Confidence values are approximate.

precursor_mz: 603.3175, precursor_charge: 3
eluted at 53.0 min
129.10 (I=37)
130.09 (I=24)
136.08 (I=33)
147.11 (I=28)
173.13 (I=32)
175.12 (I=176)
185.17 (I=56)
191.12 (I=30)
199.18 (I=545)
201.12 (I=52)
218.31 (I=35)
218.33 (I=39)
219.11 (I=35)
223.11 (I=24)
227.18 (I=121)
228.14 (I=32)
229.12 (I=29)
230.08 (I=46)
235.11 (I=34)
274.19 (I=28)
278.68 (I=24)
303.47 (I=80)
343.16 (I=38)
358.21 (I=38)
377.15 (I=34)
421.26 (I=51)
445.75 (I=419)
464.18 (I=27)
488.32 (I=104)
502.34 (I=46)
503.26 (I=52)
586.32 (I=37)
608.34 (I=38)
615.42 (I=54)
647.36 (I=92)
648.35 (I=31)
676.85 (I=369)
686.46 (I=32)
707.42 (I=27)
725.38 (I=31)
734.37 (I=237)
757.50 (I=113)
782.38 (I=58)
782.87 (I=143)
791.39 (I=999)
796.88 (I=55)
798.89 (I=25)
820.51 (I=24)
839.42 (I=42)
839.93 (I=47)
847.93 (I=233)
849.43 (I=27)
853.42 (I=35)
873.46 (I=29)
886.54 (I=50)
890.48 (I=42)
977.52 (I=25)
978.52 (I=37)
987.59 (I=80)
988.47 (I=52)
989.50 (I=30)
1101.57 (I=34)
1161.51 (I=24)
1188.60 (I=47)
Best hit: LLNDFSLDSRPEFVR
Match confidence: 99%
Next best: none
Mods: none
Elemental formula: C81H126N22O25
Error: +2.3 ppm
Cleavages seen: 10 of 14
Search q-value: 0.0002
Stretches of unproven order: F5-L7, S9-R10, P11-E12
Peaks accounted for:
173.13	SL-CO internal
175.12	y1
199.18	a2
201.12	SL internal
227.18	b2
228.14	LN internal
229.12	LD internal
230.08	ND internal
235.11	FS internal
274.19	y2
343.16	LND internal
377.15	NDF internal
421.26	y3
445.75	y7^2
464.18	NDFS internal
503.26	y8^2
647.36	y5
676.85	y11^2
734.37	y12^2
782.38	y13-H2O^2
782.87	y13-NH3^2
791.39	y13^2
839.42	y14-NH3^2
839.93	y14-NH3^2 iso1
847.93	y14^2
873.46	y7-NH3
890.48	y7
988.47	b9-NH3
1101.57	y9-NH3
1188.60	y10-NH3
Likely interfering peptide: FATEAAITILR (2+, m/z 603.35): b2 219.11, y4 502.34, y5 615.42, y6 686.46, y7 757.50, y8 886.54

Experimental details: The material is from Drosophila melanogaster. Sample conditions: material: cultured cells; medium: Schneider's Drosophila medium; time: 48 h. The sample was digested using trypsin. The instrument was Q Exactive HF, and the fragmentation method was HCD.